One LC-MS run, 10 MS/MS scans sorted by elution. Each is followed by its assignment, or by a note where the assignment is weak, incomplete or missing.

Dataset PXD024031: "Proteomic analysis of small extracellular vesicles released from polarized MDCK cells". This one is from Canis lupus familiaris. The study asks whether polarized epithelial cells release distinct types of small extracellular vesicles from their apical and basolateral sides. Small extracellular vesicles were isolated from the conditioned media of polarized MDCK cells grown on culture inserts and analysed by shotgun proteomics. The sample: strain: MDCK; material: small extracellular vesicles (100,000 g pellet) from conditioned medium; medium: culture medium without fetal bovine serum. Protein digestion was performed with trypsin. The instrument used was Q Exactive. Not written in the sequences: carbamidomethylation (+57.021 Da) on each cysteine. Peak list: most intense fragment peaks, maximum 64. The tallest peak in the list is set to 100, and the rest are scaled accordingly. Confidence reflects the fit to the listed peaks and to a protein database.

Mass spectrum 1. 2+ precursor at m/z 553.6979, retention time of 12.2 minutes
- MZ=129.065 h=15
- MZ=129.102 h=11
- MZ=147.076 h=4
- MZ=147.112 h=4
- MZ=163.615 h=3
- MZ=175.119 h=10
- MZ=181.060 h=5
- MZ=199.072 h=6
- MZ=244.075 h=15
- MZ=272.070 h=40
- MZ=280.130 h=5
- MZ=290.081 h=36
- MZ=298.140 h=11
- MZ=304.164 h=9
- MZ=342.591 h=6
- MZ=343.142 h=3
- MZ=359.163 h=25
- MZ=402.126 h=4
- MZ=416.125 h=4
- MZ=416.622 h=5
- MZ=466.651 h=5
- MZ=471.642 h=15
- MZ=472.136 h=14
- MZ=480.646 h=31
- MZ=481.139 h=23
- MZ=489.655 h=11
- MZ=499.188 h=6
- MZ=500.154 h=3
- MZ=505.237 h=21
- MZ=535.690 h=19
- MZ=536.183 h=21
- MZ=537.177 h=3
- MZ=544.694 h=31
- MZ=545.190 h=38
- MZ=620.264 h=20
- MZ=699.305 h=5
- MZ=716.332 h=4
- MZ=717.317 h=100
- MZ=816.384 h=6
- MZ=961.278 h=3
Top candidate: no peptide assigned
Measured neutral mass: 1105.381 Da

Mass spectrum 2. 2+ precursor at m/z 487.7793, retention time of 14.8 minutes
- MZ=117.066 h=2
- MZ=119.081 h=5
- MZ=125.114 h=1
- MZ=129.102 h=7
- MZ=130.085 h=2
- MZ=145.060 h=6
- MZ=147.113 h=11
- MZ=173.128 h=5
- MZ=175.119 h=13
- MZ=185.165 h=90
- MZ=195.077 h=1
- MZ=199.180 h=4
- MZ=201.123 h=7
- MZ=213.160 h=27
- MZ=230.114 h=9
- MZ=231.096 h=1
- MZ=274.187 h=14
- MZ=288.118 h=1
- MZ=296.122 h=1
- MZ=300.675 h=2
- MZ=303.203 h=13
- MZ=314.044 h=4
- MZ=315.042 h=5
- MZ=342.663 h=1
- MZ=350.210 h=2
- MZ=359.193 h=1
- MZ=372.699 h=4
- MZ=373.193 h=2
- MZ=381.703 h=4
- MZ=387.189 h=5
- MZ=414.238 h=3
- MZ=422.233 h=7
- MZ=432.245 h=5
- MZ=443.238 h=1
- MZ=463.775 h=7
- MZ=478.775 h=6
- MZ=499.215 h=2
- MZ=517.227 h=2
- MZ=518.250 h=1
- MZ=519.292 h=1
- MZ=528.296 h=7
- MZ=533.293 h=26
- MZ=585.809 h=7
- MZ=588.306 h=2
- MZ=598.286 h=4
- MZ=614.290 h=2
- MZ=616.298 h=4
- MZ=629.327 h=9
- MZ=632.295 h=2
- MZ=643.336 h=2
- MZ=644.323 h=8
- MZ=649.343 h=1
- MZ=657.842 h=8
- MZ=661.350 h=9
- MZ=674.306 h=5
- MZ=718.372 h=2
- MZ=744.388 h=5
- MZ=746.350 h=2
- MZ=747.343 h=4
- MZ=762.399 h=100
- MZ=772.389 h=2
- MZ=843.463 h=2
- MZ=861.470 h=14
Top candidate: no reliable match
Measured neutral mass: 973.544 Da

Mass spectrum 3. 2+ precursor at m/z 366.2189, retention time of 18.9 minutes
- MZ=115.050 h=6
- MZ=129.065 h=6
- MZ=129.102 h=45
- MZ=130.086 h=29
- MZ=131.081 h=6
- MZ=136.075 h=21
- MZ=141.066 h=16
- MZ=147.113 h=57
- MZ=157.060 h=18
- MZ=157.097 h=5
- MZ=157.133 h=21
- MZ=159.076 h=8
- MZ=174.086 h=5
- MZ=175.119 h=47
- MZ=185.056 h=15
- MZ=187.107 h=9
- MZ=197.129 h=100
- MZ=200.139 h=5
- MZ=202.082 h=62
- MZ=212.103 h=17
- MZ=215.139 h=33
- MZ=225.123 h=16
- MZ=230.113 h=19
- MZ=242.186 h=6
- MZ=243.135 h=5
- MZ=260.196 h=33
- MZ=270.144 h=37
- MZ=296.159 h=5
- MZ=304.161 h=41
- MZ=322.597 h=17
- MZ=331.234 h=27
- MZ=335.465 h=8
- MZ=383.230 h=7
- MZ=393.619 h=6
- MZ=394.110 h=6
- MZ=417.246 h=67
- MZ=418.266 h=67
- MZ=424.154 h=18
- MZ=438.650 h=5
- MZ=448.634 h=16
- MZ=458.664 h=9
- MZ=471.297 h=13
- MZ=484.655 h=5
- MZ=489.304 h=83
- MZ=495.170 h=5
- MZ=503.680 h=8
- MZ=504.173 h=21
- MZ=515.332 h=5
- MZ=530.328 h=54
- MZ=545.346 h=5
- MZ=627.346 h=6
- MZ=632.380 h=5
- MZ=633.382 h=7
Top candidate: ELASALK (90%)
Chemical formula: C32H58N8O11
Precursor mass error: +1.0 ppm
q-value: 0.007
Measured neutral mass: 730.423 Da
Labelled peaks: y5 = 489.304, y4 = 418.266, y1 = 147.113, y1-H2O = 129.102, y2 = 260.196, a2 = 215.139, y1-NH3 = 130.086, y3 = 331.234, ASA internal = 230.113, ASA-H2O internal = 212.103, b2-H2O = 225.123, y5-H2O = 471.297, y2-H2O = 242.186, b3-H2O = 296.159, b2 = 243.135

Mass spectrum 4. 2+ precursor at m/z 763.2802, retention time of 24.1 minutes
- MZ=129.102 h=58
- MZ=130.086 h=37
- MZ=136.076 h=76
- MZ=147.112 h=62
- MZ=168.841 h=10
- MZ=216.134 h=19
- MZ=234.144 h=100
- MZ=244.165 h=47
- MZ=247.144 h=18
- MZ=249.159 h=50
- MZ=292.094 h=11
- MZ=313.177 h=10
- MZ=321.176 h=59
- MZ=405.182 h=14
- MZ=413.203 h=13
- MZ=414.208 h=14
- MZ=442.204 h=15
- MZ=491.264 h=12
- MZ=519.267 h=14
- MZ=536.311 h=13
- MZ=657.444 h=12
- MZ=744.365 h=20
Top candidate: not identified
Measured neutral mass: 1524.546 Da

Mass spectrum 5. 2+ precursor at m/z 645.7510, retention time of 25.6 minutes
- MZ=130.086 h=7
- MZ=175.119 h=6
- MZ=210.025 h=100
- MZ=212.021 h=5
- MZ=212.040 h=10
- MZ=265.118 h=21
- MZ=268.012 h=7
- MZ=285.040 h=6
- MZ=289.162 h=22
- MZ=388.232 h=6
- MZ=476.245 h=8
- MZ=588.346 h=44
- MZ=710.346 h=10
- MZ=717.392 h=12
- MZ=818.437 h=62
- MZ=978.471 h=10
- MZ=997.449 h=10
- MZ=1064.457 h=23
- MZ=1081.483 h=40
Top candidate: no reliable match
Measured neutral mass: 1289.487 Da

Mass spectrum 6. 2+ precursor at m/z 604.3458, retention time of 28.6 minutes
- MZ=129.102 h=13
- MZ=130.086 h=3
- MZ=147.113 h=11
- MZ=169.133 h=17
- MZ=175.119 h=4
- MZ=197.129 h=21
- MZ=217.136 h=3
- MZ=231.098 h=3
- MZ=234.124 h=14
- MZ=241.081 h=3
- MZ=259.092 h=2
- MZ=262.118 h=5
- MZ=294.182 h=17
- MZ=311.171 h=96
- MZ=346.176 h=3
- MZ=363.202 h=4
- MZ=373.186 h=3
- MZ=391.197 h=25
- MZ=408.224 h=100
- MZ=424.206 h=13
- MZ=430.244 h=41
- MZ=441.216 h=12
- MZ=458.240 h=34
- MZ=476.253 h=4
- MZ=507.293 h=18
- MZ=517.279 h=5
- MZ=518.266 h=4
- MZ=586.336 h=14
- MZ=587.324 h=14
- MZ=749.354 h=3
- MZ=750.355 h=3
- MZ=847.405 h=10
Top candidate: no reliable match
Measured neutral mass: 1206.677 Da

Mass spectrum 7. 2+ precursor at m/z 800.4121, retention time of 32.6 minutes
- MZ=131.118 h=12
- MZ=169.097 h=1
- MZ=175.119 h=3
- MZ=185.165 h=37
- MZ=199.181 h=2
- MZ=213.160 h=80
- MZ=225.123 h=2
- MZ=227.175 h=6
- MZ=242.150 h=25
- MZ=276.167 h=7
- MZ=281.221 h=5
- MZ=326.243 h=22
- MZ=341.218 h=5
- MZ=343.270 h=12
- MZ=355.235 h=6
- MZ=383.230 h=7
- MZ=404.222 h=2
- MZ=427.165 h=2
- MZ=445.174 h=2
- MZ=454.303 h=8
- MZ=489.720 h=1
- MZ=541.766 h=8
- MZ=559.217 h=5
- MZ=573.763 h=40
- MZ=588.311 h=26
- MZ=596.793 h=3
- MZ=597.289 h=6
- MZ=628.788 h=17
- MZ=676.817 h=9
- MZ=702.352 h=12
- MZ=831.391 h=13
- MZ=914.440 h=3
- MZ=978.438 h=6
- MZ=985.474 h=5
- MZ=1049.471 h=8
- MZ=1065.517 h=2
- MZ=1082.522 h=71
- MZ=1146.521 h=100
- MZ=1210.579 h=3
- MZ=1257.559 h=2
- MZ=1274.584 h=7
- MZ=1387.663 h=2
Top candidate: VLLQPAM[Oxidation]ENPSQTR (99%)
Chemical formula: C67H114N20O23S
Precursor mass error: +0.6 ppm
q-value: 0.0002
Measured neutral mass: 1598.810 Da
Labelled peaks: y10 = 1146.521, b2 = 213.160, y10-CH4SO = 1082.522, y10 2+ = 573.763, a2 = 185.165, y5 = 588.311, LQ internal = 242.150, b3 = 326.243, y11-H2O 2+ = 628.788, y7 = 831.391, y6 = 702.352, y9 = 1049.471, y10-CH4SO 2+ = 541.766, b4 = 454.303, y2 = 276.167, y11 = 1274.584, LLQ internal = 355.235, y8 = 978.438, LL internal = 227.175, y9-CH4SO = 985.474, PAM[Oxidation]EN internal = 559.217, y11-CH4SO = 1210.579, y1 = 175.119, PAM[Oxidation]E internal = 445.174, y11-NH3 = 1257.559, y12 = 1387.663, LL-CO internal = 199.181, y3 = 404.222, y8 2+ = 489.720, PA internal = 169.097

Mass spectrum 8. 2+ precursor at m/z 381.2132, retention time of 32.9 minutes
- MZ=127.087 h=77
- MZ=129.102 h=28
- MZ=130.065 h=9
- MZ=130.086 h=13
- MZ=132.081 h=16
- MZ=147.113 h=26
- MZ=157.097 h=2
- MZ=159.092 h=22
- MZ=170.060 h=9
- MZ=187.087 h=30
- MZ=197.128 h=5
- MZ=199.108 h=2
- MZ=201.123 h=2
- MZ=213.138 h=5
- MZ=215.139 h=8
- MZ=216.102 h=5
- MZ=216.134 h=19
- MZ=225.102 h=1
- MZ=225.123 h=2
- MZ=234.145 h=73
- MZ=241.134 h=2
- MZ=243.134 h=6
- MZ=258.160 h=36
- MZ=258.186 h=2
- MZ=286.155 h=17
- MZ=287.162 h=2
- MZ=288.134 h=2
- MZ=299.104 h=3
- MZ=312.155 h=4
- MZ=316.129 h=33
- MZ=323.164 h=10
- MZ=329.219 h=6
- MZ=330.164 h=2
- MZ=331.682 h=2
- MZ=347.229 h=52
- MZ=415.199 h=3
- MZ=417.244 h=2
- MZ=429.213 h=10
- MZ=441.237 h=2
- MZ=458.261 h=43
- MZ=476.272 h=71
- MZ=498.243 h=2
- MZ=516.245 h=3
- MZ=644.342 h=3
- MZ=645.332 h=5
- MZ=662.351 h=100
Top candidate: not identified
Measured neutral mass: 760.412 Da

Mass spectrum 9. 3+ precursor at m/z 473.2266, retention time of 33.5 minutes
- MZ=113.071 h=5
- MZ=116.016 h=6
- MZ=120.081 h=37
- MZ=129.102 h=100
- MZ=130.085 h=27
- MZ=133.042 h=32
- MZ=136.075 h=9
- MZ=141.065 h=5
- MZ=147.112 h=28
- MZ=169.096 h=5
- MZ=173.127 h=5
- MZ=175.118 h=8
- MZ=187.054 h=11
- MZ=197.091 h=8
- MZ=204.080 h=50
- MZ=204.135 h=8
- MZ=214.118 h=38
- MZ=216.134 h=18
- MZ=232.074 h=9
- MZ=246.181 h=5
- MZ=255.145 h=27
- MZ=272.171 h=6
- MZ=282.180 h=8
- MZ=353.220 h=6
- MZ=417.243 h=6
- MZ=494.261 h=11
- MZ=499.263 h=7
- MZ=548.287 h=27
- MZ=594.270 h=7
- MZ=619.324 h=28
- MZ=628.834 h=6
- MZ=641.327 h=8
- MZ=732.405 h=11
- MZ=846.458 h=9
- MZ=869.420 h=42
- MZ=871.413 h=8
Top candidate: unassigned
Measured neutral mass: 1416.658 Da

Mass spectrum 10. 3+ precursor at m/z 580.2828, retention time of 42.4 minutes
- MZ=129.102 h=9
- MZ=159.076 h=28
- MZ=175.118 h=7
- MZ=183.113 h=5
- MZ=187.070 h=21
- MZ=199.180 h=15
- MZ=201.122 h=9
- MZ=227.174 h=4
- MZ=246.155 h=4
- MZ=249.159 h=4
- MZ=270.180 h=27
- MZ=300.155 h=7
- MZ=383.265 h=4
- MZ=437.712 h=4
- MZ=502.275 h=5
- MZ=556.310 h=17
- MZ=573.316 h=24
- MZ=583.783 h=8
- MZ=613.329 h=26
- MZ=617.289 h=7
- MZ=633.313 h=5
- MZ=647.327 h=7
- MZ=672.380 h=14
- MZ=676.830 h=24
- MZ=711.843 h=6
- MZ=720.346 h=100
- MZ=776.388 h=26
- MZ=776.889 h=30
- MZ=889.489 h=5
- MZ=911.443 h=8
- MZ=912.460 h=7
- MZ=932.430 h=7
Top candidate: no reliable match
Measured neutral mass: 1737.827 Da